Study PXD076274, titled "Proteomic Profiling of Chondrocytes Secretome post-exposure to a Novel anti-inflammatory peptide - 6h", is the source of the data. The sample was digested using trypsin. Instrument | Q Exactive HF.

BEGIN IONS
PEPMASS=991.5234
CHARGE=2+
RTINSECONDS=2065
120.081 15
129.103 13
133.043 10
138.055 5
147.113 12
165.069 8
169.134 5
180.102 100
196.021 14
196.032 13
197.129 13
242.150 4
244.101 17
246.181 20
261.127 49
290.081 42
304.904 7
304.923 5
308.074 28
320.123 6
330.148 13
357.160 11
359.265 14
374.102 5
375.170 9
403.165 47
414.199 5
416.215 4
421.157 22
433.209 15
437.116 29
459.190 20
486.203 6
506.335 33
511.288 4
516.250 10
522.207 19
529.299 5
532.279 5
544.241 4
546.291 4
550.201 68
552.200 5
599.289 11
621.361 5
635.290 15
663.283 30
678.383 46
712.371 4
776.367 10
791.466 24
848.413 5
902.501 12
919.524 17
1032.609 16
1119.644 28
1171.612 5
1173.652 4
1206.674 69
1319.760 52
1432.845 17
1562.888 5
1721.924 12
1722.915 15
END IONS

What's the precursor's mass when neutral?
1981.032 Da = 2 × (m/z − 1.00728).

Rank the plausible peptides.
IM(ox)C(cam)EILSSLQIGDFLVK
Conf.: very high, 99%
Other contenders: none

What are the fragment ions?
1206.674 y11+, 550.201 b4+, 1319.760 y12+, 261.127 b2+, 403.165 C(cam)EI internal, 678.383 y6+, 290.081 C(cam)E internal, 506.335 y4+, 663.283 b5+, 437.116 M(ox)C(cam)E internal, 308.074 M(ox)C(cam) internal, 1119.644 y10+, 791.466 y7+, 421.157 b3+, 246.181 y2+, 522.207 a4+, 1432.845 y13+, 919.524 y8+, 1032.609 y9+, 1722.915 y15+ iso1, 635.290 a5+, 433.209 IGDF internal, 120.081 Imm-F, 359.265 y3+, 129.103 y1-H2O+, 197.129 b2-CH4SO+, 902.501 y8-NH3+, 147.113 y1+, 1721.924 y15+, 357.160 b3-CH4SO+, 599.289 b5-CH4SO+, 776.367 b6+, 133.043 Imm-C(cam), 516.250 C(cam)EIL internal, 486.203 b4-CH4SO+, 320.123 GDF internal, 414.199 QIGD internal, 621.361 y5+, 242.150 LQ internal, 416.215 SSLQ internal, 712.371 b6-CH4SO+

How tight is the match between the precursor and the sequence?
The calculated m/z is 991.5205, so the error is +2.9 ppm.

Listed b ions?
b2, b3, b4, b5 and b6.

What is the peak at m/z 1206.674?
The signal at m/z 1206.674 corresponds to y11+, namely the last 11 residues (SSLQIGDFLVK), charge 1+.